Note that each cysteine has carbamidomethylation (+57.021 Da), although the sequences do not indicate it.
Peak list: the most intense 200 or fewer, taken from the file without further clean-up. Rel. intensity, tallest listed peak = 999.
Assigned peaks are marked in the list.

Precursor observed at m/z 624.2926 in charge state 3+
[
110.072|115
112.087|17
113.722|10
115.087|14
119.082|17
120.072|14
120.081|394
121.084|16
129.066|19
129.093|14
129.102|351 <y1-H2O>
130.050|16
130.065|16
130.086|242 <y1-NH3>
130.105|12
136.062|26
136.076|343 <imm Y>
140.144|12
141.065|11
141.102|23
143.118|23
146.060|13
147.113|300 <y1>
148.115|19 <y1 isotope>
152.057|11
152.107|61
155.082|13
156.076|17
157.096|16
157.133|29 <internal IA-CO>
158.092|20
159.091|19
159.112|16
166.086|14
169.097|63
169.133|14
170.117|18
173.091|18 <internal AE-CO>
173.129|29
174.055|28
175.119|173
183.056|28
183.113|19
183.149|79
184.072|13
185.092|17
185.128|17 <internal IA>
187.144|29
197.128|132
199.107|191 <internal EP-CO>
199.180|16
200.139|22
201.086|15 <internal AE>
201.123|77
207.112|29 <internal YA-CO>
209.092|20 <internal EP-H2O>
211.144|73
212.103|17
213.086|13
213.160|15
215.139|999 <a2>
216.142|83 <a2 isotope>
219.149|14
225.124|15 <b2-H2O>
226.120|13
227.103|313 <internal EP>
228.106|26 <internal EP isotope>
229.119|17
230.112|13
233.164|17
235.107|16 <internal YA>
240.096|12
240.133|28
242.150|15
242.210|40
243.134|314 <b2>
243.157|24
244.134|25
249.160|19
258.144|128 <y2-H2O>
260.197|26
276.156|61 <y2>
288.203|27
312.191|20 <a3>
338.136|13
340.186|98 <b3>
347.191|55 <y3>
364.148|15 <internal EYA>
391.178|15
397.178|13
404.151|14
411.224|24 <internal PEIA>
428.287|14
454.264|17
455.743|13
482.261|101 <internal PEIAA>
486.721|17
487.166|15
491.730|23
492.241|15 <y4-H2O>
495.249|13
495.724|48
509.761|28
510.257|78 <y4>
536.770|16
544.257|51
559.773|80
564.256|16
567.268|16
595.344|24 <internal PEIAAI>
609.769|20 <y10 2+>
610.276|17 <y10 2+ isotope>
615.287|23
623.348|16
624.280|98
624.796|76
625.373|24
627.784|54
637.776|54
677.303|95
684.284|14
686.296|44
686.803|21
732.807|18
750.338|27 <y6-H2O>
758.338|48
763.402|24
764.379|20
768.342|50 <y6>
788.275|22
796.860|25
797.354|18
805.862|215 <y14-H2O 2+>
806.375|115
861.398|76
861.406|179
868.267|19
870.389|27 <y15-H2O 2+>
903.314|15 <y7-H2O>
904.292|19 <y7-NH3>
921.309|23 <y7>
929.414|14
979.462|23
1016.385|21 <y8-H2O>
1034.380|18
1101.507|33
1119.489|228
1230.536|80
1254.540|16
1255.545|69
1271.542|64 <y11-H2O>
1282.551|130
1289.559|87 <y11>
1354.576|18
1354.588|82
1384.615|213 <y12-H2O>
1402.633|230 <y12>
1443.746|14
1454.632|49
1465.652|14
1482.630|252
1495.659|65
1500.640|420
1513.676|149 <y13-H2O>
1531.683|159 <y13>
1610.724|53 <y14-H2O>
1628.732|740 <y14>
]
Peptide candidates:
1. LEPEIAAILDEEYAEK with a calcium ion in place of two protons (+37.947 Da) (unlocalised), probability 90%
Observed mass: 1869.856 Da

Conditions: Organisms in this study: Spodoptera frugiperda and Trichoplusia ni. Recorded for this sample: strain: Sf21; material: cells; extract: tryptic peptides, high pH reversed-phase prefractionated; method: MaxQuant Andromeda peak list, HCD FTMS. The protease used was trypsin. Fragment m/z values are singly charged equivalents where a charge could be assigned, and as recorded otherwise.